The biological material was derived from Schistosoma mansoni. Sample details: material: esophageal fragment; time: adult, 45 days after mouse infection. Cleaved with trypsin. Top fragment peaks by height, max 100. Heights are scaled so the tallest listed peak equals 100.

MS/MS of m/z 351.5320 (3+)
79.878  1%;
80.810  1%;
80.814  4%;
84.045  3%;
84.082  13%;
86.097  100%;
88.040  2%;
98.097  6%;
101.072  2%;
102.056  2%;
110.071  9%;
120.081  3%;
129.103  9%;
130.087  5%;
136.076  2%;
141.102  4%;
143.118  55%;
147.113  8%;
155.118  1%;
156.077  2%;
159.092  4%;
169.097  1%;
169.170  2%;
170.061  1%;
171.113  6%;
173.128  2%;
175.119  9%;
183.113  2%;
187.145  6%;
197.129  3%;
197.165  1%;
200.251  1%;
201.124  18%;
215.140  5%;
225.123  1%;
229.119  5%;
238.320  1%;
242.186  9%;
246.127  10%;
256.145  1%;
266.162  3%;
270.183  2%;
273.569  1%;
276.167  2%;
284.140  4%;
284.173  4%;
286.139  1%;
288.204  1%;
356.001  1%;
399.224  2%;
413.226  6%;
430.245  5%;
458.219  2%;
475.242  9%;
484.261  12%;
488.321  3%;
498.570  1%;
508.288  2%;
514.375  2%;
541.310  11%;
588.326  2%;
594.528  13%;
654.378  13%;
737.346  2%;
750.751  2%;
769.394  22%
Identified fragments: 86.10 [L/I immonium], 143.12 [a(2)], 769.39 [y(7)], 201.12 [int(ID-CO)], 484.26 [y(4)], 175.12 [y(1)], 110.07 [H immonium], 171.11 [b(2)], 413.23 [y(3)], 229.12 [int(ID)], 399.22 [b(4)], 276.17 [y(2)], 88.04 [D immonium], 286.14 [int(GID)]
Potential peptides:
1. LGIDGLAHTR (confidence 0.99)
Modifications: none; Explained intensity: 55%; Residues the ladder does not order: L1-G2, G5-L6